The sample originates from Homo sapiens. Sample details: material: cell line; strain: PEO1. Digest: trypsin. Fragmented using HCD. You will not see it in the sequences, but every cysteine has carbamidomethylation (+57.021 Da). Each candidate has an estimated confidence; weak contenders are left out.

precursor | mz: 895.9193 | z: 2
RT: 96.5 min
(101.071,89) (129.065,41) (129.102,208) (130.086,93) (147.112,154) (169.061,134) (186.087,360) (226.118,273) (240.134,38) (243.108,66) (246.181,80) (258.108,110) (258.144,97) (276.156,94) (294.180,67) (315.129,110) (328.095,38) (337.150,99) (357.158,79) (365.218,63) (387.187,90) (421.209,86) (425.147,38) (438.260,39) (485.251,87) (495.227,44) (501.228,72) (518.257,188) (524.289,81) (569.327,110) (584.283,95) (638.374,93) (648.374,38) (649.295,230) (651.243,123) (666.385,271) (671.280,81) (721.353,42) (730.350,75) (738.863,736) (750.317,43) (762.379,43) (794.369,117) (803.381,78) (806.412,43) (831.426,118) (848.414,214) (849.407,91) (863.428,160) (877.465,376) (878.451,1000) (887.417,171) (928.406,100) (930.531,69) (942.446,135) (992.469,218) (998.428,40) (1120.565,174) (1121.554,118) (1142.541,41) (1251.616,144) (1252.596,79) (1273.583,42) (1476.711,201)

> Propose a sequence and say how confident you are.
GQEPQMKETIMNQEK
Estimated probability: 99%

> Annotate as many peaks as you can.
738.86: y12^2; 186.09: b2; 226.12: int. PQ; 649.30: y5; 992.47: y8; 129.10: y1-H2O; 1476.71: y12; 518.26: y4; 1120.57: y9; 887.42: precursor-NH3^2; 863.43: y7; 147.11: y1; 1251.62: y10; 169.06: b2-NH3; 794.37: y13-H2O^2; 258.11: int. QE; 315.13: b3; 928.41: b8; 258.14: y2-H2O; 276.16: y2; 130.09: y1-NH3; 387.19: y3-NH3; 101.07: imm. Q; 485.25: int. PQMK; 671.28: b6; 357.16: int. PQM; 803.38: y13^2; 730.35: y12-NH3^2; 501.23: y4-NH3; 243.11: int. NQ; 762.38: y6; 1273.58: b11; 1142.54: b10

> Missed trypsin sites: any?
missed=1; after K7.

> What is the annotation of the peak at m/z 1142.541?
Ion b10 is the peak at m/z 1142.541: the first 10 residues (GQEPQMKETI), charge 1+.

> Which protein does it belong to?
Transcription factor BTF3 (BTF3, P20290), residues 40 to 54.